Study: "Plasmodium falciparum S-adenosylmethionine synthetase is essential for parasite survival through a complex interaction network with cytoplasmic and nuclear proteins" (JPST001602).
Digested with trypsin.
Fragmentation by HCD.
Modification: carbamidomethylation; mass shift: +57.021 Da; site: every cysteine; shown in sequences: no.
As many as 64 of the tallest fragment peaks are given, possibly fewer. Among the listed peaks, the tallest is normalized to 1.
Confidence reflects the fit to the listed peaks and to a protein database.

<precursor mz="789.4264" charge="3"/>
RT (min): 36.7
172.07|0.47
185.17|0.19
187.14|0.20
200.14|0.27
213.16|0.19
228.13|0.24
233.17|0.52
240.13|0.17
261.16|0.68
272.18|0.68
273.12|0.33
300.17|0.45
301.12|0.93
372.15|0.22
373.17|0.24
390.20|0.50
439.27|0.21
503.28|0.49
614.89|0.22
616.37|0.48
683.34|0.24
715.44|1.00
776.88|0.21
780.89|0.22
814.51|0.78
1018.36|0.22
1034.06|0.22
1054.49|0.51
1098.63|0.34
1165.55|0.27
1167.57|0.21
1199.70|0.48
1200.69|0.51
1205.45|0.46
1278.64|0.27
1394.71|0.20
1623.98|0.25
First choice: NGEADEKPNVITGNLVVILNEK (confidence 99%)
Modified residues: none
Formula: C102H172N28O36
Calculated mass: 2365.2489 Da
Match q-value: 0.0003
Neutral mass: 2365.257 Da
Residues the ladder does not order: N1-G2, D5-V10, T12-L15, N20-K22
Labelled peaks: y3+ = 390.20, y4+ = 503.28, y5+ = 616.37, y6+ = 715.44, y7+ = 814.51, y11+ = 1199.70, b2+ = 172.07, b3+ = 301.12, b4+ = 372.15, b10+ = 1054.49, b11+ = 1167.57, b15++ = 776.88, y3-NH3+ = 373.17, y5-NH3++ = 300.17, a3+ = 273.12, internal-VI-CO = 185.17, internal-NL-CO = 200.14, internal-VI = 213.16, internal-NL = 228.13, internal-KPNV = 439.27